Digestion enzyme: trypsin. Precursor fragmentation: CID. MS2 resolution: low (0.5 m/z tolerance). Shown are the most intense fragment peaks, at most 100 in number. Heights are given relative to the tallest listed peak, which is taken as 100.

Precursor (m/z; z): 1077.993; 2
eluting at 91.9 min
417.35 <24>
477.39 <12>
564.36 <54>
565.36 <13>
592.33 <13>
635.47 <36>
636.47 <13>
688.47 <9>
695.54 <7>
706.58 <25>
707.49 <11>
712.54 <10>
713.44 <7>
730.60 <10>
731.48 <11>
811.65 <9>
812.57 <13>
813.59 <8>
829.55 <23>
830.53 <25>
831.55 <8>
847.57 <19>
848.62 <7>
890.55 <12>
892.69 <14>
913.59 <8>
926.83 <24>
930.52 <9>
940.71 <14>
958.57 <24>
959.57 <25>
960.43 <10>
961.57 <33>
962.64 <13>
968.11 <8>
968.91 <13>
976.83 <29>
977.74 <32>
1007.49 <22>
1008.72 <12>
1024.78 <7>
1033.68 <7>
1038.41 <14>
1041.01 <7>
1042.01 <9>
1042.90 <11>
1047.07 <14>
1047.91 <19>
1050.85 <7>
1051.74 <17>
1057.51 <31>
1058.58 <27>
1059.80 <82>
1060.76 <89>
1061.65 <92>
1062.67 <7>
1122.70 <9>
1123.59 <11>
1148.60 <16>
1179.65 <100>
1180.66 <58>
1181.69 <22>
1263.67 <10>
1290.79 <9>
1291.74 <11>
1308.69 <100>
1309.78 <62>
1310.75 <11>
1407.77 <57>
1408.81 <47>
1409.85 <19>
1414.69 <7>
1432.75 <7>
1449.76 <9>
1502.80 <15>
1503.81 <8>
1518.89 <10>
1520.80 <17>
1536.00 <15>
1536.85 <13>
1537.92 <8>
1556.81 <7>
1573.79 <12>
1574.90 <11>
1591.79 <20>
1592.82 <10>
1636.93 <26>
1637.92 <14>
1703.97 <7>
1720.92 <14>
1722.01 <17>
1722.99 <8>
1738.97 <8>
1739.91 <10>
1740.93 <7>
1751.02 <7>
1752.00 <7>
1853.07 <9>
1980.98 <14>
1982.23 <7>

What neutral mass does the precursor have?
Take the m/z, subtract 1.00728, multiply what remains by 2, and you get 2153.971 Da.

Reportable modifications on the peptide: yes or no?
Yes. Mods: carbamidomethylation on E13.

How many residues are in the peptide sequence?
19 residues long.

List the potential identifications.
1) TTTTNTQVEGDDE[Carbamidomethyl]AAFLER	good

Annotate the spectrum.
- 417.35: y3
- 564.36: y4
- 635.47: y5
- 706.58: y6
- 892.69: y7
- 1007.49: y8
- 1122.70: y9
- 1179.65: y10
- 1308.69: y11
- 1407.77: y12
- 1636.93: y14
- 1751.02: y15
- 847.57: b8
- 1033.68: b10
- 1148.60: b11
- 1263.67: b12
- 1449.76: b13
- 1520.80: b14
- 1591.79: b15
- 1738.97: b16
- 1980.98: b18
- 688.47: y6-H2O
- 695.54: y12-H2O++
- 968.11: y17-H2O++
- 731.48: b7-NH3
- 829.55: b8-H2O
- 830.53: b8-NH3
- 958.57: b9-H2O
- 959.57: b9-NH3
- 1432.75: b13-NH3
- 1502.80: b14-H2O
- 1573.79: b15-H2O
- 1720.92: b16-H2O
- 592.33: a6
- 565.36: y4 13C
- 636.47: y5 13C
- 707.49: y6 13C
- 831.55: b8-NH3 13C
- 848.62: b8 13C
- 960.43: b9-NH3 13C
- 1180.66: y10 13C
- 1309.78: y11 13C
- 1408.81: y12 13C
- 1574.90: b15-H2O 13C
- 1592.82: b15 13C
- 1637.92: y14 13C
- 1752.00: y15 13C